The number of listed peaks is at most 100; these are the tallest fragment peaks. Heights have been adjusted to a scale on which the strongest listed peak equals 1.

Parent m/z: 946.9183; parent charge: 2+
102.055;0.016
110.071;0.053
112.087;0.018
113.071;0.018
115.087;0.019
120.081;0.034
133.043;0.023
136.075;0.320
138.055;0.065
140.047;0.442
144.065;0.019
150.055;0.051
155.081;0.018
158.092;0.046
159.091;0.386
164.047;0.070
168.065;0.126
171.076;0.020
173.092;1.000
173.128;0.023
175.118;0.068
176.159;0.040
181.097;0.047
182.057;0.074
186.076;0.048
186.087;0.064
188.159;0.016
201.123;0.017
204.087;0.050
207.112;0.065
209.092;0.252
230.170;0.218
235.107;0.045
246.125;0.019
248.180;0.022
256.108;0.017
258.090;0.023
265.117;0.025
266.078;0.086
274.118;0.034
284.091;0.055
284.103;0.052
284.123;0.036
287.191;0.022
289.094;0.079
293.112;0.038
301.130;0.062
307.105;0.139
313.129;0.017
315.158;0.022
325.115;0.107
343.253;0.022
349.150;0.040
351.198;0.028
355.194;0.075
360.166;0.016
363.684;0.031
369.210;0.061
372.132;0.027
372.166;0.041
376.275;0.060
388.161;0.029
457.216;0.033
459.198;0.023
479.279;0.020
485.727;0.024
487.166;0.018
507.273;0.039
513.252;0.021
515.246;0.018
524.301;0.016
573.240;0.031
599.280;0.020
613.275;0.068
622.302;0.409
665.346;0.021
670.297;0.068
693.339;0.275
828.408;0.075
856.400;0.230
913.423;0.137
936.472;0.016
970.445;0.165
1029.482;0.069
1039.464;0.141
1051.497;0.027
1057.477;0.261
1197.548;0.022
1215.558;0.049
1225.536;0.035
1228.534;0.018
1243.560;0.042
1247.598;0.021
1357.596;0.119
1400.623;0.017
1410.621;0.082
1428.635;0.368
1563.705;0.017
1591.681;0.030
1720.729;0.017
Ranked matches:
1. (+229.16)-GGYDAYGGSWNAYEPG	0.99
Chemical formula: C83[13C]4H114N19[15N]O28
Calculated mass: 1891.8216 Da
Source protein: Eukaryotic translation initiation factor 3 subunit E (v1g163572, A7RWP6)
Residues: 429-444
Organism: Nematostella vectensis
Observed mass: 1891.822 Da
Fragment matches: immonium E 102.055, immonium Y 136.075, y2-H2O 155.081, internal NA-CO 158.092, immonium W 159.091, y2 173.092, internal NA 186.087, internal AY-CO 207.112, cleaved tag 230.170, internal AY 235.107, internal SW-CO 246.125, internal SW-H2O 256.108, internal YE-CO 265.117, internal SW 274.118, y3-H2O 284.123, b1 287.191, internal YE 293.112, internal WN 301.130, internal NAY 349.150, internal WNA 372.166, internal SWN 388.161, internal SWNA 459.198, a3 479.279, b3 507.273, b4 622.302, a5 665.346, b5 693.339, a6 828.408, b6 856.400, b7 913.423, b8 970.445, a9 1029.482, b9-H2O 1039.464, b9 1057.477, a10 1215.558, b10-H2O 1225.536, b10 1243.560, b11 1357.596, b12-H2O 1410.621, b12 1428.635, b14 1720.729

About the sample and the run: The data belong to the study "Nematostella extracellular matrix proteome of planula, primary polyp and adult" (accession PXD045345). The sample is from Nematostella vectensis. The sample: material: decellularized mesoglea (extracellular matrix). Digested with trypsin. These spectra were measured on Q Exactive.